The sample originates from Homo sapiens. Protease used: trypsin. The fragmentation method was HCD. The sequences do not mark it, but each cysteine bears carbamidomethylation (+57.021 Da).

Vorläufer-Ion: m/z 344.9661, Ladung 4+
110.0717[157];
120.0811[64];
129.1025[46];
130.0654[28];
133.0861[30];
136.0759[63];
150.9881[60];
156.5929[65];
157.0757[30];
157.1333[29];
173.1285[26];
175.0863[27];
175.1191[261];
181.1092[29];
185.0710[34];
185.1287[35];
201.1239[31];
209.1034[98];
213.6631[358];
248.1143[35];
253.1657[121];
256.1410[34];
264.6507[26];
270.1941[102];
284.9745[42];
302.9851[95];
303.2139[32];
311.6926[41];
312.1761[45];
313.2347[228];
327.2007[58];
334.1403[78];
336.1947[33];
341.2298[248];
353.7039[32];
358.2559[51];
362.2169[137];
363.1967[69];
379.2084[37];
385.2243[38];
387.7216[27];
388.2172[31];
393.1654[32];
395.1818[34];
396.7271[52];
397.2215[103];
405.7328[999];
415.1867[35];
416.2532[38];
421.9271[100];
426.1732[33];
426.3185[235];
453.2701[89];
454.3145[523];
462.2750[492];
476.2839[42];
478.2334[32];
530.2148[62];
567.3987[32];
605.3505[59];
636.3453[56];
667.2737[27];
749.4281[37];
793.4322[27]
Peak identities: 405.7328 [y6++] | 454.3145 [b4] | 462.2750 [y7++] | 175.1191 [y1] | 341.2298 [b3] | 426.3185 [a4] | 313.2347 [a3] | 362.2169 [y5++] | 253.1657 [b2-NH3] | 397.2215 [y6-NH3++] | 270.1941 [b2] | 421.9271 [y10+++] | 453.2701 [y7-H2O++] | 136.0759 [immonium Y] | 605.3505 [y4-NH3] | 396.7271 [y6-H2O++] | 311.6926 [y4++] | 185.1287 [internal-AI] | 303.2139 [y2] | 567.3987 [b5] | 353.7039 [y5-NH3++] | 201.1239 [internal-LS] | 157.1333 [internal-AI-CO] | 793.4322 [y6-NH3] | 173.1285 [internal-LS-CO]
Possible peptides:
1) IRAILSTYRKR [99%]
Mods: none
Precursor error: -4.3 ppm
Share of listed intensity explained: 66%
Backbone bonds with an ion: 9 of 10
Protein match: Lysyl oxidase homolog 2 (LOXL2, Q9Y4K0)
Neutral mass: 1375.835 Da